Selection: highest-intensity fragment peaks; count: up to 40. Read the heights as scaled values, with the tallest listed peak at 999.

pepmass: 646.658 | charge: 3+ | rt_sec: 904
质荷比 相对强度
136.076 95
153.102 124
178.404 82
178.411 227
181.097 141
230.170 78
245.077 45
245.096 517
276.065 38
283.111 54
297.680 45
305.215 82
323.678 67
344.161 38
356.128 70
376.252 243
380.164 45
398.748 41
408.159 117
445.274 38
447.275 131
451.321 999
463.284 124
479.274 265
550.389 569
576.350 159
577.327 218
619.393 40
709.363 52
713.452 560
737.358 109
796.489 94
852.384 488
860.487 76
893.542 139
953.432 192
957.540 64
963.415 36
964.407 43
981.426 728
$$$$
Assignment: (tmtpro)-ASNC(cam)DEPM(ox)YVK(tmtpro) (confident)
Modified residues: a TMTpro tag on the N-terminus, carbamidomethylation on C4, oxidation on M8 and a TMTpro tag on K11 | Share of listed intensity explained: 83% | Bonds covered: 10 of 10 | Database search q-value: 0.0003 | Protein match: Small ribosomal subunit protein eS12 (RPS12, P25398) | Residues: 53-63 | Termini: one end was not made by the enzyme
Labelled peaks:
136.08: immonium Y
245.08: int(DE)
245.10: int(PM(ox))
276.07: int(C(cam)D)
305.22: cleaved tag
376.25: b1
408.16: int(PM(ox)Y)
445.27: b2-H2O
447.28: y5-CH4SO++
451.32: y1
463.28: b2
479.27: y5++
550.39: y2
577.33: b3
709.36: a4
713.45: y3
737.36: b4
796.49: y4-CH4SO
852.38: b5
860.49: y4
893.54: y5-CH4SO
953.43: a6
957.54: y5
963.42: b6-H2O
964.41: b6-NH3
981.43: b6

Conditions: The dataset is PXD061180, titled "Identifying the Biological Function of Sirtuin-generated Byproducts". organism=Homo sapiens. Experimental condition: strain: HCT116; material: cell lysate; extract: soluble fraction after 48-58 °C heat gradient; multiplexed treatments: water control, O-acetyl-ADP-ribose, ADP-ribose, nicotinamide, NAD, AMP (1 mM each). Peptides were generated by digestion with trypsin. Acquisition details: instrument Orbitrap Fusion Lumos, fragmentation HCD.